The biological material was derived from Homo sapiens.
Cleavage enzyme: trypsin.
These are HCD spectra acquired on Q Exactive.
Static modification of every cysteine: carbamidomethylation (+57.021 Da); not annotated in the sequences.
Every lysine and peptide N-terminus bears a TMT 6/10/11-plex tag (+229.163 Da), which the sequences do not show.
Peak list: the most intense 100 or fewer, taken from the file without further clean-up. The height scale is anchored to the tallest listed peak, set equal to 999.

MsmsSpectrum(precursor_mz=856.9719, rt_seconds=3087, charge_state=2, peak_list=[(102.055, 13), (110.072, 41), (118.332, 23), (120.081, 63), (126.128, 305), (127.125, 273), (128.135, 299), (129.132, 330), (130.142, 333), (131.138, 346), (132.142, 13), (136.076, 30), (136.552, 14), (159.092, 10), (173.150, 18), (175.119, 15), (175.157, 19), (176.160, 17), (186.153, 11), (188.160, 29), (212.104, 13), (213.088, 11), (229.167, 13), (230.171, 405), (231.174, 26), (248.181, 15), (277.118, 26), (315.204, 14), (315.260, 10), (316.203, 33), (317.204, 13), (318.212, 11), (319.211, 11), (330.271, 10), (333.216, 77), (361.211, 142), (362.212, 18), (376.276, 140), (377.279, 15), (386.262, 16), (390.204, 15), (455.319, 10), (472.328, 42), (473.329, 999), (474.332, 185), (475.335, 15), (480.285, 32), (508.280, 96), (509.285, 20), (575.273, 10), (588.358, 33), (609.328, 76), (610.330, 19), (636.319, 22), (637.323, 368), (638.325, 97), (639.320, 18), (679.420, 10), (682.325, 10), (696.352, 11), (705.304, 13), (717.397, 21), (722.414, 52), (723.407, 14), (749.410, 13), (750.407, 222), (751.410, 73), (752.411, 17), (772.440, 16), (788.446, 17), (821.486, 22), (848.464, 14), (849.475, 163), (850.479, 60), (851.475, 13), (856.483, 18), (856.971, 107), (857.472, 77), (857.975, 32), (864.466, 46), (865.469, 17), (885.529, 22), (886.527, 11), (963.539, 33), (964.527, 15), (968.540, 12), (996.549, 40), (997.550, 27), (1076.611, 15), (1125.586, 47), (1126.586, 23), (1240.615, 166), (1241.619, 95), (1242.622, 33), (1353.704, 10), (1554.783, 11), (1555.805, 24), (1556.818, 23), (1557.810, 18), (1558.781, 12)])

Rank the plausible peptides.
- MFEIVFEDPK [99%]

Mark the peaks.
mz,ion
473.329,y2
230.171,cleaved tag
637.323,b3
131.138,reporter
130.142,reporter
129.132,reporter
126.128,reporter
128.135,reporter
127.125,reporter
750.407,b4
474.332,y2 isotope
1240.615,b8
849.475,b5
361.211,b1
376.276,y1
856.971,parent++
638.325,b3 isotope
508.280,b2
1241.619,b8 isotope
333.216,a1
857.472,parent++ isotope
609.328,a3
751.410,b4 isotope
120.081,imm F
850.479,b5 isotope
722.414,a4
1125.586,b7
864.466,y5
996.549,b6
588.358,y3
963.539,y6
1242.622,b8 2nd isotope
857.975,parent++ 2nd isotope
480.285,a2
997.550,b6 isotope
231.174,cleaved tag isotope
277.118,internal-FE
1126.586,b7 isotope
821.486,a5
717.397,y4
509.285,b2 isotope
610.330,a3 isotope
362.212,b1 isotope
752.411,b4 2nd isotope
865.469,y5 isotope
475.335,y2 2nd isotope
390.204,internal-FEI
377.279,y1 isotope
1076.611,y7
848.464,parent-NH3++
132.142,reporter isotope
102.055,imm E
851.475,b5 2nd isotope
213.088,internal-DP
455.319,y2-H2O

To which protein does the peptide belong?
Bifunctional glutamate/proline--tRNA ligase (EPRS1, P07814), residues 1251 to 1260.

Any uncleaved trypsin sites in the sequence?
Zero.

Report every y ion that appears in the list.
y1, y2, y3, y4, y5, y6 and y7.